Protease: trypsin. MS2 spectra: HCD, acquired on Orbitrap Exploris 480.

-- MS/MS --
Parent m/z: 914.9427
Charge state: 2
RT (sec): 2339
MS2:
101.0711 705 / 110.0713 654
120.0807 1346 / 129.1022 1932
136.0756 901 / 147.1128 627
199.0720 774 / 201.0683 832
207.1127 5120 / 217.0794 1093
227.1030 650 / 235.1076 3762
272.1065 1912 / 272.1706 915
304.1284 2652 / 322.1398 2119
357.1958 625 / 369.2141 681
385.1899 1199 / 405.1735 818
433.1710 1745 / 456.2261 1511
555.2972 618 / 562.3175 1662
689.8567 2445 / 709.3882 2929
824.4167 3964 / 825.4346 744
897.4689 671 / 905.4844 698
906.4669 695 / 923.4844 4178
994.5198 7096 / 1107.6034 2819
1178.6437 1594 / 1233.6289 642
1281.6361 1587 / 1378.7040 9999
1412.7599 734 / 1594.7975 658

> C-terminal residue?
K (lysine).

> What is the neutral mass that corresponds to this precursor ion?
1827.871 Da, found by subtracting 1.00728 from the m/z and multiplying the difference by 2.

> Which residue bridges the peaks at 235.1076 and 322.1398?
The gap equals 87.0322 and corresponds to serine (S), which has a residue mass of 87.0320.

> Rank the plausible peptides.
SFSEPCALAVDFGGTSIK
Confidence: 99%

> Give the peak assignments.
1378.7040  y14+
994.5198  y10+
207.1127  a2+
923.4844  y9+
824.4167  y8+
235.1076  b2+
709.3882  y7+
1107.6034  y11+
304.1284  b3-H2O+
689.8567  y14++
322.1398  b3+
129.1022  y1-H2O+
272.1065  internal-PCA
433.1710  b4-H2O+
562.3175  y6+
1178.6437  y12+
456.2261  internal-PCALA
120.0807  imm(F)
385.1899  internal-PCAL
201.0683  internal-PC
227.1030  internal-EP
147.1128  y1+
555.2972  internal-PCALAV

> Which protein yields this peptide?
ROK family protein (Amuc_1094, B2UR35), residues 2 to 19.

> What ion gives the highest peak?
Peak m/z 1378.7040 -> y14+: the last 14 residues (PCALAVDFGGTSIK), charge 1+.

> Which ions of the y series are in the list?
y1, y6, y7, y8, y9, y10, y11, y12 and y14.

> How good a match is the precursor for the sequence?
We calculate m/z 914.9429, so the error is -0.2 ppm.